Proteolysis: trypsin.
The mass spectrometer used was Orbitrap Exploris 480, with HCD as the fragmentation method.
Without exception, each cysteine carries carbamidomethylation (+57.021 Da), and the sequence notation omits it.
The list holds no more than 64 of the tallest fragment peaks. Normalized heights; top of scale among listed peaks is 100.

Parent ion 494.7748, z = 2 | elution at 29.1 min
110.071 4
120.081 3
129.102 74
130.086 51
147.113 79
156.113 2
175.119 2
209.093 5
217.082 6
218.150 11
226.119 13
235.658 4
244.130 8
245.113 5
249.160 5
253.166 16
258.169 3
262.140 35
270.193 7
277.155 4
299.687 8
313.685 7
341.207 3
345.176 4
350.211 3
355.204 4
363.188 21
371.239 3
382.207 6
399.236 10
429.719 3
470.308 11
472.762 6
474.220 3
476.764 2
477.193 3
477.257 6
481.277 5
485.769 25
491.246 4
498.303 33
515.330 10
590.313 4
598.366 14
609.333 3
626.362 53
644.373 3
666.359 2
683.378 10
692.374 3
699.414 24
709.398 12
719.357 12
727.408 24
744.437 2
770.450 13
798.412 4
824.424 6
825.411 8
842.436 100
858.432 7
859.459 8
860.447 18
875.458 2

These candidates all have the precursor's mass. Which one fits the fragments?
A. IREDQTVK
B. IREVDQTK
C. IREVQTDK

It's C: IREVQTDK. Matched b and y ion counts: 7 for A, 9 for B and 14 for C.

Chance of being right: 0.99
Peak assignments:
b7	842.436
y1	147.113
y1-H2O	129.102
b5	626.362
y1-NH3	130.086
y2	262.140
b4	498.303
p-H2O(2+)	485.769
a6	699.414
b6	727.408
y3	363.188
b2-NH3	253.166
a5	598.366
y6	719.357
b6-H2O	709.398
a4	470.308
b3	399.236
b7-NH3	825.411
y2-H2O	244.130
y7-NH3	858.432
b5(2+)	313.685
b2	270.193
TD internal	217.082
b7-H2O	824.424
b3-NH3	382.207
y2-NH3	245.113
b4-NH3	481.277
y4	491.246
b6-H2O(2+)	355.204
y5	590.313
y3-H2O	345.176
a3	371.239
y4-NH3	474.220
y7-NH3(2+)	429.719
b5-NH3	609.333
y7	875.458